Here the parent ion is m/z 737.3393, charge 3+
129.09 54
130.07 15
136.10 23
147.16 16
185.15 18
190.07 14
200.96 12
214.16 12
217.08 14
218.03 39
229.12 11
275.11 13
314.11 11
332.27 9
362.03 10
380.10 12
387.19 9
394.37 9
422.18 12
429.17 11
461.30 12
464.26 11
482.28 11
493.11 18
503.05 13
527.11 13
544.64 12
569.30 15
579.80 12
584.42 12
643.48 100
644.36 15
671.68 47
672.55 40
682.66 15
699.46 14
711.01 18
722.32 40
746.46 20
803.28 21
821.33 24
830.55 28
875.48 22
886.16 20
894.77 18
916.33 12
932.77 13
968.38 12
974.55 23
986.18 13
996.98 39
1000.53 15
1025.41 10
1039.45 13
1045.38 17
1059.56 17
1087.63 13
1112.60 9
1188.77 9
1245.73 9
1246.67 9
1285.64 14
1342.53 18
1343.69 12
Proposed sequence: NCGFESETPSLEGLREENAK
Confidence: secure
Alternatives: none close
Chemical formula: C91H144N26O36S; Measured neutral mass: 2208.996 Da
Matched peaks: y1-H2O+ at 129.09; y1+ at 147.16; a2+ at 190.07; b2-NH3+ or y2-NH3+ at 200.96; y2+ or b2+ at 218.03; b3+ at 275.11; y3-H2O+ at 314.11; y3+ at 332.27; b4+ at 422.18; y4+ at 461.30; b10++ at 527.11; y10++ at 579.80; y12++ at 671.68; y19+++ at 699.46; y13++ at 722.32; y6+ at 746.46; y15++ at 830.55; b16++ at 875.48; y16++ at 894.77; y8+ at 916.33; y17++ at 968.38; y18++ or b18++ at 996.98; y9+ at 1045.38; y11+ at 1245.73; y11+ 13C at 1246.67; y12+ at 1342.53; y12+ 13C at 1343.69

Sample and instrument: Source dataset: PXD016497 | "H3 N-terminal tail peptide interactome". Organism(s): Xenopus laevis. Experimental condition: material: egg extract; extract: biotinylated H3.3 N-terminal tail peptide pull-down, streptavidin beads. enzyme=trypsin. Peptides were fragmented with HCD and the spectra were recorded on Orbitrap Fusion. MS2 resolution: low (0.5 m/z tolerance).